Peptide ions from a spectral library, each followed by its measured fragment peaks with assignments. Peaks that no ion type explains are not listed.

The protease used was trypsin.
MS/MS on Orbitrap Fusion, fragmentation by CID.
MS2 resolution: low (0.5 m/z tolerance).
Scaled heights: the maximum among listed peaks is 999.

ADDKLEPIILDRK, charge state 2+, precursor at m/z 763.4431
303.29 87 y2
412.12 76 b4-18
430.23 120 b4
525.38 172 b5-18
531.37 124 y4
543.29 185 b5
544.24 81 b5 iso1
612.97 284 y10^2+
644.30 137 y5 or a6
654.36 130 b6-18
670.53 751 y11^2+
672.33 445 b6
673.32 117 b6 iso1
739.55 56 y6-18
741.37 70 a7
754.59 797 precursor-18^2+
854.59 999 y7
855.68 421 y7 iso1
965.59 87 y8-18
983.57 559 y8
984.58 147 y8 iso1
1096.73 285 y9
1097.74 106 y9 iso1
1223.58 99 b11
Confidence: confident, 99%

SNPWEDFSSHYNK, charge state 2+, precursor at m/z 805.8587
424.30 31 y3
614.48 50 b5
648.35 42 y5
696.60 96 y11-18^2+
705.54 999 y11^2+
711.16 26 b6-18
729.18 44 b6
735.14 101 y6
796.91 68 precursor-18^2+
882.35 44 y7
997.46 140 y8
998.53 46 y8 iso1
1126.54 101 y9
1127.54 81 y9 iso1
1350.63 28 b11
1409.80 72 y11
Confidence: confident, 99%